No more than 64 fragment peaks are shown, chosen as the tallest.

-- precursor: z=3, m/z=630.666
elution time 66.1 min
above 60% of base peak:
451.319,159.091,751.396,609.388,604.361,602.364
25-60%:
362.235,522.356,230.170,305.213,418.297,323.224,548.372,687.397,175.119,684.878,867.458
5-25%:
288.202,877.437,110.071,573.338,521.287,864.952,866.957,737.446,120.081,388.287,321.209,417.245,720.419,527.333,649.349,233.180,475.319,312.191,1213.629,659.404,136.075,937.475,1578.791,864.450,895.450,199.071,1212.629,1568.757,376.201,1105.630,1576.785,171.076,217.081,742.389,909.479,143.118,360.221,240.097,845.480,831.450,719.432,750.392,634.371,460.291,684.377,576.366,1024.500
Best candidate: (tmtpro)-LGEM(ox)WSEQSAK(tmtpro) - 99%
Modifications: a TMTpro tag on the N-terminus, oxidation on M4 and a TMTpro tag on K11
Molecular formula: C70[13C]14H134N16[15N]4O26S
Bonds covered: 10 of 10
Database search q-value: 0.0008
Source protein: High mobility group protein B2 (HMGB2, P26583)
Species: Homo sapiens
Precursor neutral mass: 1888.976 Da
Residues whose order the peaks leave open: none
Peak labels:
- immonium W, 159.091
- cleaved tag, 305.213
- y4-H2O++, 360.221
- b1, 418.297
- y1, 451.319
- b2, 475.319
- y2, 522.356
- a3, 576.366
- b3, 604.361
- y3, 609.388
- b4-CH4SO, 687.397
- y4-H2O, 719.432
- y4-NH3, 720.419
- y4, 737.446
- b4, 751.396
- a5, 909.479
- b5, 937.475
- b6, 1024.500

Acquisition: Organism: Homo sapiens. Digestion enzyme: trypsin. Mass spectrometer: Orbitrap Exploris 480. Fragmentation method: HCD.